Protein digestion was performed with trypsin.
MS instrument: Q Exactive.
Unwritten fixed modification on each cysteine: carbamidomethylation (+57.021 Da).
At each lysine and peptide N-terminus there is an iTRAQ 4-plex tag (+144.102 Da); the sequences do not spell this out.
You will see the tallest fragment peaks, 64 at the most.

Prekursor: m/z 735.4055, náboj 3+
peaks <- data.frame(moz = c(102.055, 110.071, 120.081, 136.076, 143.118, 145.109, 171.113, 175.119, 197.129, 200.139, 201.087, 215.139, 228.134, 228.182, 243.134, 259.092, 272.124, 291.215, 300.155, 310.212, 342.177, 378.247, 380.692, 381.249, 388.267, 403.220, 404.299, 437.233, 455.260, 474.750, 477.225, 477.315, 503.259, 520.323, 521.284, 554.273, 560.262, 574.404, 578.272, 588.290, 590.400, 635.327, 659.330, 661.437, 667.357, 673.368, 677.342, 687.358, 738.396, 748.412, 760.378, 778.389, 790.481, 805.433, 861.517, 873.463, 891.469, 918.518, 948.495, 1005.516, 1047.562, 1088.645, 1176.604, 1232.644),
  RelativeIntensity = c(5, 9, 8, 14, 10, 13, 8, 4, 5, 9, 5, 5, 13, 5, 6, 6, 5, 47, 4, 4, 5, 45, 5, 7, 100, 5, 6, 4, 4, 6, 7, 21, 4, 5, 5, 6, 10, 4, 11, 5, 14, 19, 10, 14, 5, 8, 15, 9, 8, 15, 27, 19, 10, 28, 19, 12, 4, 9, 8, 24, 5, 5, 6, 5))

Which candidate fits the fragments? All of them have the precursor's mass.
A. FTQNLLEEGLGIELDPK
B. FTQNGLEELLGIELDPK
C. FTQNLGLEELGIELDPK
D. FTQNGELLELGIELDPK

Select C (FTQNLGLEELGIELDPK). Matched b and y ions: 6 for A, 6 for B, 9 for C and 6 for D.

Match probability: 0.99
Peak assignments: y2 388.267; y1 291.215; b6 805.433; b4 635.327; b5 748.412; whole tag 145.109; b7 918.518; F immonium 120.081; b9 1176.604; b3 521.284; b8 1047.562; E immonium 102.055; internal GLE 300.155